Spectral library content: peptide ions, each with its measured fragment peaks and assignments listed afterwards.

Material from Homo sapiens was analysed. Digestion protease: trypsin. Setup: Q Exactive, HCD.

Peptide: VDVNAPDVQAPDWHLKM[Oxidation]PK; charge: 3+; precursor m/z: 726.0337
mz 129.102; relInt 192; ion y1-18
mz 143.118; relInt 139
mz 158.092; relInt 83; ion internal-NA-28
mz 169.097; relInt 118; ion internal-AP
mz 171.113; relInt 92
mz 175.119; relInt 66
mz 181.097; relInt 79
mz 186.087; relInt 110; ion internal-NA
mz 187.108; relInt 234; ion a2
mz 199.108; relInt 84
mz 213.087; relInt 265; ion internal-PD
mz 214.119; relInt 220; ion internal-VN
mz 215.103; relInt 422; ion b2
mz 226.155; relInt 66; ion y2-18
mz 244.165; relInt 248; ion y2
mz 284.124; relInt 80; ion internal-APD
mz 285.155; relInt 127; ion internal-VNA
mz 294.181; relInt 197
mz 302.134; relInt 129
mz 312.156; relInt 160; ion internal-PDV
mz 312.192; relInt 274
mz 314.171; relInt 122; ion b3
mz 329.145; relInt 184; ion internal-DVN
mz 383.192; relInt 142; ion internal-APDV
mz 391.200; relInt 105; ion y3
mz 397.280; relInt 115
mz 400.183; relInt 320; ion internal-DVNA
mz 411.188; relInt 69; ion b4-17
mz 415.218; relInt 141
mz 425.276; relInt 179
mz 428.214; relInt 79; ion b4
mz 440.213; relInt 184; ion internal-PDVQ
mz 454.229; relInt 70
mz 478.262; relInt 76; ion y7^2+
mz 499.249; relInt 144; ion b5
mz 508.312; relInt 82
mz 511.250; relInt 227; ion internal-PDVQA
mz 519.295; relInt 66; ion y4
mz 559.952; relInt 66
mz 568.345; relInt 69
mz 584.303; relInt 124; ion y9^2+
mz 595.305; relInt 102
mz 613.318; relInt 80
mz 619.819; relInt 114; ion y10^2+
mz 632.381; relInt 75; ion y5
mz 637.353; relInt 88
mz 675.339; relInt 88; ion y11-17^2+
mz 683.851; relInt 81; ion y11^2+
mz 708.391; relInt 274
mz 733.384; relInt 171; ion y12^2+
mz 769.436; relInt 81; ion y6
mz 790.893; relInt 101; ion y13^2+
mz 807.424; relInt 354; ion y14-64^2+
mz 839.423; relInt 1000; ion y14^2+
mz 874.941; relInt 174; ion y15^2+
mz 893.971; relInt 102
mz 899.962; relInt 67; ion y16-64^2+
mz 931.959; relInt 175; ion y16^2+
mz 955.519; relInt 111; ion y7
mz 1103.597; relInt 258; ion y9-64
mz 1167.596; relInt 523; ion y9
mz 1174.632; relInt 128; ion y10-64
mz 1238.631; relInt 232; ion y10
mz 1366.686; relInt 81; ion y11
Confidence in the match: confident, 99%

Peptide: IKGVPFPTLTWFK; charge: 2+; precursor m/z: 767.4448
mz 102.055; relInt 17
mz 120.081; relInt 40; ion F immonium
mz 126.287; relInt 39
mz 126.399; relInt 17
mz 129.102; relInt 690; ion y1-18
mz 130.065; relInt 16
mz 130.086; relInt 23; ion y1-17
mz 147.113; relInt 59; ion y1
mz 157.097; relInt 26; ion internal-GV
mz 159.091; relInt 20; ion W immonium
mz 183.149; relInt 21
mz 196.108; relInt 28
mz 197.165; relInt 17
mz 214.118; relInt 94
mz 217.134; relInt 33; ion internal-PF-28
mz 225.160; relInt 21; ion b2-17
mz 242.186; relInt 145; ion b2
mz 245.128; relInt 44; ion internal-PF
mz 257.197; relInt 26
mz 267.181; relInt 16
mz 279.207; relInt 16
mz 284.161; relInt 35
mz 285.192; relInt 159; ion internal-KGV
mz 294.181; relInt 66; ion y2
mz 295.176; relInt 20
mz 299.207; relInt 76; ion b3
mz 312.192; relInt 15; ion internal-PTL
mz 313.187; relInt 576; ion b6-17^2+
mz 370.281; relInt 202; ion a4
mz 381.249; relInt 15; ion b4-17
mz 395.229; relInt 38
mz 398.276; relInt 78; ion b4
mz 413.240; relInt 23; ion internal-PTLT
mz 425.218; relInt 21
mz 443.229; relInt 16; ion internal-PFPT
mz 480.260; relInt 67; ion y3
mz 528.316; relInt 15
mz 538.303; relInt 22
mz 556.313; relInt 30; ion internal-PFPTL
mz 568.811; relInt 16; ion y9^2+
mz 571.322; relInt 15
mz 581.308; relInt 125; ion y4
mz 599.318; relInt 23; ion internal-PTLTW
mz 639.349; relInt 52
mz 657.358; relInt 58; ion internal-PFPTLT
mz 694.390; relInt 36; ion y5
mz 710.901; relInt 73; ion y12^2+
mz 728.377; relInt 16
mz 746.386; relInt 26; ion internal-PTLTWF
mz 795.437; relInt 19; ion y6
mz 813.448; relInt 17
mz 815.443; relInt 23
mz 825.428; relInt 61
mz 843.438; relInt 62
mz 874.481; relInt 21; ion y7-18
mz 892.491; relInt 305; ion y7
mz 962.510; relInt 25
mz 972.492; relInt 30
mz 990.509; relInt 36
mz 1039.559; relInt 50; ion y8
mz 1118.600; relInt 49; ion y9-18
mz 1136.611; relInt 1000; ion y9
mz 1235.682; relInt 23; ion y10
mz 1292.701; relInt 194; ion y11
Confidence in the match: confident, 99%

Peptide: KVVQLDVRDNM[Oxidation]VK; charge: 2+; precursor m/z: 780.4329
mz 101.108; relInt 29; ion a1
mz 129.102; relInt 289; ion y1-18
mz 130.086; relInt 24; ion y1-17
mz 147.113; relInt 48; ion y1
mz 175.119; relInt 26
mz 183.149; relInt 105
mz 200.175; relInt 22; ion a2
mz 210.160; relInt 24; ion b2-18
mz 212.139; relInt 23
mz 228.134; relInt 46; ion internal-VQ
mz 228.171; relInt 40; ion b2
mz 246.181; relInt 30; ion y2
mz 299.244; relInt 27; ion a3
mz 309.228; relInt 36; ion b3-18
mz 327.239; relInt 66; ion b3
mz 341.218; relInt 20; ion internal-VQL
mz 385.088; relInt 36
mz 438.272; relInt 22; ion b4-17
mz 443.261; relInt 32; ion y4-64
mz 507.259; relInt 61; ion y4
mz 540.385; relInt 22; ion a5
mz 568.380; relInt 34; ion b5
mz 584.327; relInt 25; ion b10^2+
mz 617.316; relInt 35; ion y10^2+
mz 625.846; relInt 44
mz 634.850; relInt 135; ion y11-64^2+
mz 648.376; relInt 23
mz 657.844; relInt 116; ion b11^2+
mz 666.849; relInt 250; ion y11^2+
mz 675.380; relInt 45
mz 683.408; relInt 104; ion b6
mz 684.382; relInt 79; ion y12-64^2+
mz 693.381; relInt 57
mz 707.378; relInt 89; ion b12^2+
mz 716.384; relInt 124; ion y12^2+
mz 739.423; relInt 44
mz 739.919; relInt 137
mz 748.432; relInt 1000; ion parent-64^2+
mz 763.387; relInt 25
mz 770.909; relInt 19
mz 771.424; relInt 119; ion parent-18^2+
mz 771.920; relInt 168; ion parent-17^2+
mz 778.385; relInt 27; ion y6
mz 813.455; relInt 91; ion y7-64
mz 877.454; relInt 153; ion y7
mz 928.484; relInt 62; ion y8-64
mz 992.482; relInt 105; ion y8
mz 1041.567; relInt 60; ion y9-64
mz 1053.604; relInt 100; ion b9
mz 1087.512; relInt 21
mz 1105.565; relInt 129; ion y9
mz 1152.604; relInt 22
mz 1167.643; relInt 24; ion b10
mz 1169.626; relInt 83; ion y10-64
mz 1216.601; relInt 27; ion y10-17
mz 1233.624; relInt 137; ion y10
mz 1250.680; relInt 23; ion b11-64
mz 1251.679; relInt 23; ion b11-64 isotope
mz 1268.693; relInt 95; ion y11-64
mz 1314.677; relInt 26; ion b11
mz 1332.693; relInt 154; ion y11
mz 1367.763; relInt 27; ion y12-64
mz 1413.756; relInt 21; ion b12
mz 1431.765; relInt 43; ion y12
Confidence in the match: confident, 99%